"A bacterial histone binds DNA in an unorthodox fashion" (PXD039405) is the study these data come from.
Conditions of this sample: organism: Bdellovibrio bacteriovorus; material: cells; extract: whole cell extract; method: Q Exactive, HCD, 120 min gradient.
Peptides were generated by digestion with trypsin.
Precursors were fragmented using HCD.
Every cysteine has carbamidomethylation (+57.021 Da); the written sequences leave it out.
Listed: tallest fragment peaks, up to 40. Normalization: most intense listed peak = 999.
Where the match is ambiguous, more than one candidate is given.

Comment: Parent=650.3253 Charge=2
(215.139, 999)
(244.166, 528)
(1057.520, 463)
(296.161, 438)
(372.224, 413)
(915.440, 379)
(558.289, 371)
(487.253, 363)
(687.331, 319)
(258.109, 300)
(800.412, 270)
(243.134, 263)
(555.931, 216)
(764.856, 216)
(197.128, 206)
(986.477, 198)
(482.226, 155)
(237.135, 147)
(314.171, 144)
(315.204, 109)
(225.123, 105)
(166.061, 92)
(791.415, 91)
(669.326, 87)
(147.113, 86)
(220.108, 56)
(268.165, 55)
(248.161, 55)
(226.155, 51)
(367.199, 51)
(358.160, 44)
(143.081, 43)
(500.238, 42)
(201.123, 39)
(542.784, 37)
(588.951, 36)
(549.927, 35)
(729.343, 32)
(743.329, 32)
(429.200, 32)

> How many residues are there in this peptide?
Residues: 13.

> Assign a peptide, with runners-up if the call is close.
EIAADLEAN[+0.9840]GAPK, probability 0.99

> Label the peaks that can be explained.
[(147.113, "y(1)"), (244.166, "y(2)"), (315.204, "y(3)"), (372.224, "y(4)"), (487.253, "y(5)"), (558.289, "y(6)"), (687.331, "y(7)"), (800.412, "y(8)"), (915.440, "y(9)"), (986.477, "y(10)"), (1057.520, "y(11)"), (243.134, "b(2)"), (314.171, "b(3)"), (500.238, "b(5)"), (226.155, "y(2)-H2O"), (669.326, "y(7)-H2O"), (225.123, "b(2)-H2O"), (296.161, "b(3)-H2O"), (367.199, "b(4)-H2O"), (482.226, "b(5)-H2O"), (215.139, "a(2)"), (143.081, "int(AA)"), (258.109, "int(AAD)"), (358.160, "int(DLE)"), (429.200, "int(ADLE)")]

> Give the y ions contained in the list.
y1, y2, y3, y4, y5, y6, y7, y8, y9, y10 and y11.

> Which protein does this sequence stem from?
cytochrome-c oxidase (fixN, Q6MK05, Bdellovibrio bacteriovorus), residues 670 to 682.

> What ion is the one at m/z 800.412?
Identity of m/z 800.412: y(8) - the last 8 residues (LEANGAPK), charge 1+.

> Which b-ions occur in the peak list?
b2, b3 and b5.